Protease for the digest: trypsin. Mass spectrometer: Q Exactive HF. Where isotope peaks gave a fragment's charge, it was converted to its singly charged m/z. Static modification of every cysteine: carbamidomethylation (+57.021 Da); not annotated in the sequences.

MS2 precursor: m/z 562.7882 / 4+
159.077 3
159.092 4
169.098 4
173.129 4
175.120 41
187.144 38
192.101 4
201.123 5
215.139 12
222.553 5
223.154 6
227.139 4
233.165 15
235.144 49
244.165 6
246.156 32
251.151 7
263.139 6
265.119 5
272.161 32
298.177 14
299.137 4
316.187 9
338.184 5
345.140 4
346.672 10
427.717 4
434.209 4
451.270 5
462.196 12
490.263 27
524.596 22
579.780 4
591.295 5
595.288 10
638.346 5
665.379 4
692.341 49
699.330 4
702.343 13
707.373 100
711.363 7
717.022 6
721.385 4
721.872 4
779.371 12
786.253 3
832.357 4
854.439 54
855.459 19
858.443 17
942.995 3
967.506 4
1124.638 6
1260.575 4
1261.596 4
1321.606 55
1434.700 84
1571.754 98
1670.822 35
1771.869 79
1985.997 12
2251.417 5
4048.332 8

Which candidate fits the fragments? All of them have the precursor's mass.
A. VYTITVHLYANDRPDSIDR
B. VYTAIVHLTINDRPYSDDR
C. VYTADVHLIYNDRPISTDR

A (VYTITVHLYANDRPDSIDR). The counts of b and y ions that match are 17 for A, 5 for B and 5 for C.

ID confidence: 99%
Labelled peaks: {"173.129": "int. TV-CO", "175.120": "y1", "187.144": "int. TI-CO", "201.123": "int. TV", "215.139": "int. TI", "223.154": "int. HL-CO", "235.144": "a2", "251.151": "int. HL", "263.139": "b2", "265.119": "int. YT", "298.177": "int. TIT-H2O", "316.187": "int. TIT", "338.184": "int. TVH", "451.270": "int. ITVH", "490.263": "y4", "524.596": "y13 3+", "579.780": "y10 2+", "591.295": "y15 3+", "638.346": "b11 2+", "702.343": "y6", "717.022": "y18 3+", "858.443": "y7", "942.995": "y16 2+", "1321.606": "y11", "1434.700": "y12", "1571.754": "y13", "1670.822": "y14", "1771.869": "y15", "1985.997": "y17"}